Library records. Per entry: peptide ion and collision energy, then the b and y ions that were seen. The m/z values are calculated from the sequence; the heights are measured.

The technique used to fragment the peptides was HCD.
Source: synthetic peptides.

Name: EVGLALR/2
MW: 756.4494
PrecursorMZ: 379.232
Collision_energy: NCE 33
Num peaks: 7
175.119 89 y1
229.118 18 b2
286.140 19 b3
288.203 8 y2
359.240 46 y3
472.324 9 y4
529.346 100 y5

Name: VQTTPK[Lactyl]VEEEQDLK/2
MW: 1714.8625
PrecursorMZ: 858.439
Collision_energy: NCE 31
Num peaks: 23
147.113 39 y1
228.134 97 b2
260.197 13 y2
329.182 25 b3
375.224 6 y3
430.230 6 b4
503.282 11 y4
527.282 2 b5
607.301 6 b10++
632.325 15 y5
643.827 54 y10++
671.330 2 b11++
694.351 10 y11++
761.368 21 y6
808.904 5 y13++
890.410 32 y7
955.509 1 b8
989.479 12 y8
1189.595 4 y9
1213.595 1 b10
1286.647 100 y10
1387.695 21 y11
1488.743 31 y12

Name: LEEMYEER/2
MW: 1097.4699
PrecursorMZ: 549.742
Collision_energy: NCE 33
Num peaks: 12
175.119 33 y1
243.134 42 b2
298.637 2 y4++
304.162 23 y2
364.158 1 y5++
372.177 11 b3
433.204 13 y3
503.217 1 b4
596.267 32 y4
727.308 38 y5
856.351 100 y6
985.393 44 y7

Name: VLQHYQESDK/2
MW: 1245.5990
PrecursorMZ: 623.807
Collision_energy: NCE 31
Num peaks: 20
147.113 55 y1
213.160 47 b2
262.140 27 y2
341.218 12 b3
349.172 49 y3
453.701 23 y7++
478.277 75 b4
517.731 20 y8++
550.754 2 b9++
574.273 34 y9++
606.273 53 y5
641.341 27 b5
769.336 100 y6
769.399 12 b6
898.442 9 b7
906.395 97 y7
985.474 3 b8
1034.454 41 y8
1100.501 20 b9
1147.538 6 y9